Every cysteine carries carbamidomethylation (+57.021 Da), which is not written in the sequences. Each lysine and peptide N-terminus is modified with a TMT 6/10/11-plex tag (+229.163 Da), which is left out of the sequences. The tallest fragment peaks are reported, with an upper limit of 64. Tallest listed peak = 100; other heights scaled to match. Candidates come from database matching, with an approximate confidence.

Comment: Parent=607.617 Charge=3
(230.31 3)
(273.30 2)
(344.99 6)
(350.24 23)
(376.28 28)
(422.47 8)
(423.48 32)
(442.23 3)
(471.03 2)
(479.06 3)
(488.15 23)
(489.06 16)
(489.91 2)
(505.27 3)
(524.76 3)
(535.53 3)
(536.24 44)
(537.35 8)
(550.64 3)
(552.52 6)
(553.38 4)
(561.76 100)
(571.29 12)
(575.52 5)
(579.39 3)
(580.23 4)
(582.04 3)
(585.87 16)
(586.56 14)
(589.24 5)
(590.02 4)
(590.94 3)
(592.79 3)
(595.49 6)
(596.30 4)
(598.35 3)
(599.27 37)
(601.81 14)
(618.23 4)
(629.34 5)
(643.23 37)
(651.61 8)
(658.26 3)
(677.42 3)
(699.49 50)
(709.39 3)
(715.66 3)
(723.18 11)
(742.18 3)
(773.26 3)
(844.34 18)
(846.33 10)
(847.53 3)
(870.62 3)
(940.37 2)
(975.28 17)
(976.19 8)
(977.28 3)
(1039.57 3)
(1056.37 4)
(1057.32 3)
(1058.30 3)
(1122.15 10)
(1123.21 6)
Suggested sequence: NEGQDAMM[Oxidation]YCK - secure, 99%
Modifications: oxidation on M8; Elemental formula: C69[13C]8H123N17[15N]2O25S3; Share of listed intensity explained: 63%; Cleavages seen: 7 of 10; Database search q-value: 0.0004; From protein: Neuroplastin (Nptn, P97300); Taxon: Mus musculus; Neutral mass: 1819.829 Da
Labelled peaks: 350.24 y3^2; 376.28 y1; 423.48 y4^2; 488.15 b7^2; 524.76 y6^2; 536.24 y2; 537.35 y2+i; 561.76 b8^2; 601.81 precursor-H2O^3; 643.23 b9^2; 658.26 b4; 699.49 y3; 723.18 b10^2; 773.26 b5; 844.34 b6; 846.33 y4; 975.28 b7; 976.19 b7+i

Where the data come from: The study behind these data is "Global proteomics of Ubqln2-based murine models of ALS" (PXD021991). Organisms in this study: Homo sapiens and Mus musculus. Recorded for this sample: material: hippocampus; tmt channels: Ubqln2 knockout and wild type littermates mixed; method: TMT10-plex SPS-MS3, Orbitrap Fusion; fraction: 10. The peptides result from digestion with trypsin. The method of fragmentation was CID. MS2 resolution: low (0.5 m/z tolerance).